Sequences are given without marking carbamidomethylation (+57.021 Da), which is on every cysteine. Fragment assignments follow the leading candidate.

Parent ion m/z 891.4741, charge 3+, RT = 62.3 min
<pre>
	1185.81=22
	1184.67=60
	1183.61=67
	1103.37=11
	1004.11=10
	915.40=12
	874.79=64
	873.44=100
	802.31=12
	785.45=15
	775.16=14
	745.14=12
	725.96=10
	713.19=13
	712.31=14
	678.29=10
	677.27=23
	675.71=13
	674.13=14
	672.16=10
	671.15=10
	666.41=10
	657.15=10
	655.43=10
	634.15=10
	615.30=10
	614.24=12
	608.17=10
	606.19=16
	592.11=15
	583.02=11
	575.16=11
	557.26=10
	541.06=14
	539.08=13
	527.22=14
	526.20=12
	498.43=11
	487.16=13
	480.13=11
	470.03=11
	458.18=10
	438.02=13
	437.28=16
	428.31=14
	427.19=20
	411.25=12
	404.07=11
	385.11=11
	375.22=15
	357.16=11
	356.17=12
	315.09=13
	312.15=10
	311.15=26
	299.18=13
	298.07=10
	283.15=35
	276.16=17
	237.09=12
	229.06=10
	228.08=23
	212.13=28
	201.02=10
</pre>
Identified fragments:
| m/z | ion |
|---|---|
| 299.18 | b3 or y3-H2O |
| 356.17 | b4 |
| 404.07 | y4 |
| 437.28 | y9 2+ |
| 487.16 | b5 |
| 606.19 | y6 |
| 677.27 | y7 |
| 678.29 | y7 iso1 |
| 802.31 | b8 |
| 873.44 | y9 |
| 915.40 | b9 |
| 1183.61 | y13 |
| 1184.67 | y13 iso1 |
Peptide matches:
- ALNGMDSLLSIVQM[Oxidation]PGGVPVATTSIGK (highly likely, 90%)
Mods: oxidation on M14; Calculated mass: 2671.3925 Da; Precursor mass error: +3.0 ppm; Cleavages seen: 9 of 26; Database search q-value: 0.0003; Organism: Bacillus subtilis

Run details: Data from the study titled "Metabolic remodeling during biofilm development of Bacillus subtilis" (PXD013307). The sample was sourced from Bacillus subtilis subsp. subtilis NCIB 3610 = ATCC 6051 = DSM 10. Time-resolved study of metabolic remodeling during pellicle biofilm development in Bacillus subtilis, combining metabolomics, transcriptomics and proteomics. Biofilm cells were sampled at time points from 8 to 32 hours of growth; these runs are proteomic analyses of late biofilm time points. Proteins were digested with trypsin. The technique used to fragment the peptides was HCD. Fragment tolerance: 0.5 m/z.